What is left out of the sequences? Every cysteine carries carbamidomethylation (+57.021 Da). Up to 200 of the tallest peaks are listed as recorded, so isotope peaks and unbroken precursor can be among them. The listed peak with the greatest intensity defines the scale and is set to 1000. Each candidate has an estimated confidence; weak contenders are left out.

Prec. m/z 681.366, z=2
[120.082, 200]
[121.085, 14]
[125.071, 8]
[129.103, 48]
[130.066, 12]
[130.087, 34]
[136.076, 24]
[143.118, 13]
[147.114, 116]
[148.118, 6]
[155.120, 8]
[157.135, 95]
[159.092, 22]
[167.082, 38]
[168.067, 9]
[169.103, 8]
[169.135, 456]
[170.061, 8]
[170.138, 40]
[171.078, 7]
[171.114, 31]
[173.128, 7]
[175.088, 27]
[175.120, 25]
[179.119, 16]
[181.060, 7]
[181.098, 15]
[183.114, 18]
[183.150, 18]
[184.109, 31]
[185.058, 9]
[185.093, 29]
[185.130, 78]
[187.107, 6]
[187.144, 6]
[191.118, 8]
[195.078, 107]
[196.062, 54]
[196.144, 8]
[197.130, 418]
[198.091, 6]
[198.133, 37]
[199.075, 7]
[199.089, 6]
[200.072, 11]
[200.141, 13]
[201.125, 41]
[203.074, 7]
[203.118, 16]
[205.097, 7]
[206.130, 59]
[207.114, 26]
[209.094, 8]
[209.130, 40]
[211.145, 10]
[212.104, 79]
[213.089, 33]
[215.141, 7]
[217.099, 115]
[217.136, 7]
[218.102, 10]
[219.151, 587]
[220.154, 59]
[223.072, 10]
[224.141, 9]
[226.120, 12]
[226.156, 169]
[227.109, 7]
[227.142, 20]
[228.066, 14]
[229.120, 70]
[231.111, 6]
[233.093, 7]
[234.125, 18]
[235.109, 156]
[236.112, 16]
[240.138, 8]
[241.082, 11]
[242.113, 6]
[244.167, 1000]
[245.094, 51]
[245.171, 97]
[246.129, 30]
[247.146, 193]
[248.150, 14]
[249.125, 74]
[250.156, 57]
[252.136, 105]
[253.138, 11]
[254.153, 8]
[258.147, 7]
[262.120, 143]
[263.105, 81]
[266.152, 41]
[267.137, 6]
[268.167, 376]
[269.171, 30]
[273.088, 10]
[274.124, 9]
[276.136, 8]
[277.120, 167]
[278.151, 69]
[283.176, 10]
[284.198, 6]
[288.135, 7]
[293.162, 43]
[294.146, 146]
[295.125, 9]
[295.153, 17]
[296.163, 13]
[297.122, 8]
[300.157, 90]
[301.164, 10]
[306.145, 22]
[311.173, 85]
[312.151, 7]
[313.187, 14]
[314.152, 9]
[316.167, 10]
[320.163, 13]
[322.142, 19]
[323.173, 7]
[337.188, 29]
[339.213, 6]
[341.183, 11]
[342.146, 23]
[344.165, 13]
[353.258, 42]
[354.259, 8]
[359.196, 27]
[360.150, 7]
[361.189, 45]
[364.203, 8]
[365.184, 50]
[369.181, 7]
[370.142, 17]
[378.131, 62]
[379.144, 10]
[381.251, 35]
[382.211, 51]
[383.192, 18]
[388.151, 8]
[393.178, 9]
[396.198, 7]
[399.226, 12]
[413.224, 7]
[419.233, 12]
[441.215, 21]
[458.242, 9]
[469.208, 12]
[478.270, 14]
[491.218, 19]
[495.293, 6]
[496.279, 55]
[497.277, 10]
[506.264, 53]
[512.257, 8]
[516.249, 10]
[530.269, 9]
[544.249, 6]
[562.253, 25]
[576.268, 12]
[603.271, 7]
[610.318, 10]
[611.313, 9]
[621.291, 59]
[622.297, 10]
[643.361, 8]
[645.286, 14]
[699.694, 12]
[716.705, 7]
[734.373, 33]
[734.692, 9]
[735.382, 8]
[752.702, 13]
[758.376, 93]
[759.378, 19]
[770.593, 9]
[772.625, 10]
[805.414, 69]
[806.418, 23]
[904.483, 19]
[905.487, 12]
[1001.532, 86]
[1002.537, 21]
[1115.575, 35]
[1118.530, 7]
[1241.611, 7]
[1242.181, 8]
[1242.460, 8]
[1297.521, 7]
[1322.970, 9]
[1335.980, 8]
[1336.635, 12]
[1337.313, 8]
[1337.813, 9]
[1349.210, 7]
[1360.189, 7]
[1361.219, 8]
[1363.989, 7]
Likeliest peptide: VFNPVAIDFDPK, very strong
Mods: none | Stretches of unproven order: V1-F2
What each peak is: 147.114 is y1, 244.167 is y2, 359.196 is y3, 506.264 is y4, 621.291 is y5, 734.373 is y6, 805.414 is y7, 904.483 is y8, 1001.532 is y9, 1115.575 is y10, 247.146 is b2, 361.189 is b3, 458.242 is b4, 129.103 is y1-H2O, 130.087 is y1-NH3, 226.156 is y2-H2O, 227.142 is y2-NH3, 341.183 is y3-H2O, 344.165 is b3-NH3, 441.215 is b4-NH3, 219.151 is a2, 268.167 is internal-PVA, 284.198 is internal-VAI, 300.157 is internal-AID, 311.173 is internal-NPV, 378.131 is internal-DFD, 381.251 is internal-PVAI, 382.211 is internal-NPVA, 399.226 is internal-VAID, 491.218 is internal-IDFD, 496.279 is internal-PVAID, 120.082 is imm. F, 121.085 is imm. F isotope, 148.118 is y1 isotope, 220.154 is a2 isotope, 245.171 is y2 isotope, 248.150 is b2 isotope, 269.171 is internal-PVA isotope, 622.297 is y5 isotope, 735.382 is y6 isotope, 806.418 is y7 isotope, 905.487 is y8 isotope, 1002.537 is y9 isotope

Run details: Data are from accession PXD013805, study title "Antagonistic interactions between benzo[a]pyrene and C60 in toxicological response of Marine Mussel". The analysed material came from Mytilus galloprovincialis. Recorded for this sample: material: digestive gland. Proteins were proteolysed with trypsin. The measurements were made on LTQ Orbitrap Velos.